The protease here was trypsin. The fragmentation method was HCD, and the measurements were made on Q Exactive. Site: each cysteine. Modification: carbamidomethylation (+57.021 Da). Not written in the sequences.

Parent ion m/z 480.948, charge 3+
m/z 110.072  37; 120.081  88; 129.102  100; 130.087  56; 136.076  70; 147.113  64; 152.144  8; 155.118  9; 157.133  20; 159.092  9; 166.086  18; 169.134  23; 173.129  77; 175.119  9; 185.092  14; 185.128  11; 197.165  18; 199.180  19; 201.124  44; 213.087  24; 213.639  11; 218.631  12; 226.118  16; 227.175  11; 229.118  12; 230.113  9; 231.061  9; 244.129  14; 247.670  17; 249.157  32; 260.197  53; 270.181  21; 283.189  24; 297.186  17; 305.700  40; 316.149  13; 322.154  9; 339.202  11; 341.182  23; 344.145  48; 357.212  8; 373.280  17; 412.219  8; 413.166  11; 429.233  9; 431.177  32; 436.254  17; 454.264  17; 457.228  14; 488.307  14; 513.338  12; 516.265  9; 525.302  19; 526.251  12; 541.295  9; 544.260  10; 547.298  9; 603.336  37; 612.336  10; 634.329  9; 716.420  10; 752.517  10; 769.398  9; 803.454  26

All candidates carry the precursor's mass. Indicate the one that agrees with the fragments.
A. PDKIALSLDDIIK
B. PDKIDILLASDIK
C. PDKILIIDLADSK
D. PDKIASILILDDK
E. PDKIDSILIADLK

Option A. b and y ions matched to peaks: 11 for A, 5 for B, 4 for C, 8 for D and 6 for E.

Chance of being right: 0.99
Annotated peaks:
129.102: y1-H2O
147.113: y1
130.087: y1-NH3
260.197: y2
344.145: internal-LDD
603.336: y5
431.177: internal-SLDD
803.454: y7
213.087: b2
341.182: b3
525.302: b5
373.280: y3
454.264: b4
436.254: b4-H2O
457.228: internal-LDDI
185.092: a2
488.307: y4
316.149: internal-SLD
218.631: b4-H2O 2+
716.420: y6
429.233: internal-LSLD
357.212: internal-DKI